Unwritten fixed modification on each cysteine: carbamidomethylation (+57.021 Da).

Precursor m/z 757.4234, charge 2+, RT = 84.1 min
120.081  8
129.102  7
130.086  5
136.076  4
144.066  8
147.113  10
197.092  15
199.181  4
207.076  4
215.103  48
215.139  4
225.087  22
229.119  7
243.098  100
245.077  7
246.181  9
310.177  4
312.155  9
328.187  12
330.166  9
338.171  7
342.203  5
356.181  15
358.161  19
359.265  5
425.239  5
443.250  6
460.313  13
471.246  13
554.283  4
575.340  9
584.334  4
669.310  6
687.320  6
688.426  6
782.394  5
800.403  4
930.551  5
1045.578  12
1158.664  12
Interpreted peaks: y1 +K 147.113 | y2 +V 246.181 | y3 +L 359.265 | y4 +T 460.313 | y5 +D 575.340 | y6 +L 688.426 | y8 +EL 930.551 | y9 +D 1045.578 | y10 +I 1158.664 | b2 +[+42.0106]-EA 243.098 | b3 +I 356.181 | y1-H2O 129.102 | y1-NH3 130.086 | b2-H2O 225.087 | b3-H2O 338.171 | a1 144.066 | a2 215.103 | a3 328.187 | int. TL 215.139 | int. ID 229.119 | int. DE 245.077 | int. LDT-H2O 312.155 | int. LDT 330.166 | int. IID 342.203 | int. IDE 358.161 | int. LLDT 443.250 | int. IIDE 471.246
Best candidate: [+42.0106]-EAIIDELLDTLVK
Probability: 0.75

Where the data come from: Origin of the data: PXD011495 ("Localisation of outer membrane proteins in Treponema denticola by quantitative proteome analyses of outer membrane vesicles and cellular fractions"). Material from Treponema denticola ATCC 35405 was analysed. Recorded for this sample: strain: ATCC 35405. The peptides result from digestion with trypsin. The measurements used Q Exactive as the mass spectrometer and HCD for fragmentation.